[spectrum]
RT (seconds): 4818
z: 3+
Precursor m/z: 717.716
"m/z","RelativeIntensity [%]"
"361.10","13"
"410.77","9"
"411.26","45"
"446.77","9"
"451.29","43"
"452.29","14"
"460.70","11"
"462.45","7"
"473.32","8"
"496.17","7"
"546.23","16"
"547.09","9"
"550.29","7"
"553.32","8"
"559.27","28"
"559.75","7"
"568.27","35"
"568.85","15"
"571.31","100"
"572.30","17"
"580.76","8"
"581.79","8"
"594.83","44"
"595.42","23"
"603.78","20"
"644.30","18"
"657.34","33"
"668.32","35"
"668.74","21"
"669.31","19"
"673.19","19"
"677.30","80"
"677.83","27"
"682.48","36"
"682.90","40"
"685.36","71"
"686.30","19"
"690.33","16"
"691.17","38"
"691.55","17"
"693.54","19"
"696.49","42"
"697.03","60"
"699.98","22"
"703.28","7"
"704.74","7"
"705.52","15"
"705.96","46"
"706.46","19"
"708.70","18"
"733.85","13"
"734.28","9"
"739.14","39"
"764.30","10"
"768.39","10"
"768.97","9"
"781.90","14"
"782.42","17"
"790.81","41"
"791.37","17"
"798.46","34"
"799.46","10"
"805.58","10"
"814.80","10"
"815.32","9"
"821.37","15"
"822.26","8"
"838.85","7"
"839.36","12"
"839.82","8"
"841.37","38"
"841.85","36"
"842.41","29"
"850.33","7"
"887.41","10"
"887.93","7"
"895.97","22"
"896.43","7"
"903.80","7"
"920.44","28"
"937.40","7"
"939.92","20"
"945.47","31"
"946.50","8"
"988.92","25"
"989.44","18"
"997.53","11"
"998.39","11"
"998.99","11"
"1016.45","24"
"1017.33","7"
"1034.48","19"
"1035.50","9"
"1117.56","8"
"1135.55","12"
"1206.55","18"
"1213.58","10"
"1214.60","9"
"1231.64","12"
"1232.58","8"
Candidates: {"(+304.21)-LQQM(+15.99)VNTAM(+15.99)LNPLWR": "near certain"}
Modified residues: a TMTpro tag on the N-terminus, oxidation on M4 and oxidation on M9
Formula: C88[13C]7H156N24[15N]2O26S2
Calculated mass: 2150.1301 Da
Cleavages seen: 12 of 14
Protein: Uncharacterized protein (KY5_6407c, A0A291QJ05)
Protein positions: 81-95
Order taken from the database: L1-Q3
Peaks accounted for: 571.31 = y4 | 677.30 = b9 2+ | 685.36 = y5 | 594.83 = b8-H2O 2+ | 790.81 = b11 2+ | 739.14 = y12 2+ | 568.27 = b7 2+ | 668.32 = b9-H2O 2+ or y5-NH3 | 798.46 = y6 | 945.47 = y7 | 559.27 = y9 2+ or b7-H2O 2+ | 920.44 = b5 | 988.92 = b14 2+ | 1016.45 = y8 or b6-H2O | 895.97 = b13 2+ | 603.78 = b8 2+ | 686.30 = y5 13C | 1034.48 = b6 | 1206.55 = b8 | 572.30 = y4 13C | 821.37 = b4 | 733.85 = b10 2+ | 361.10 = y2 | 1231.64 = y10 | 839.36 = b12 2+ | 1135.55 = b7 | 799.46 = y6 13C | 1035.50 = b6 13C | 1117.56 = y9 | 946.50 = y7 13C | 473.32 = y7 2+ | 1232.58 = y10 13C | 822.26 = b4 13C | 553.32 = y4-H2O | 550.29 = y9-H2O 2+

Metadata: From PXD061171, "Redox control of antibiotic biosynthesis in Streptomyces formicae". Taxonomy: Streptomyces formicae. Conditions of this sample: material: whole-cell biomass; medium: SFM agar; time: 5 days growth. Protease: trypsin. These are CID spectra acquired on Orbitrap Eclipse. The fragment scans are low resolution (about ±0.5 m/z).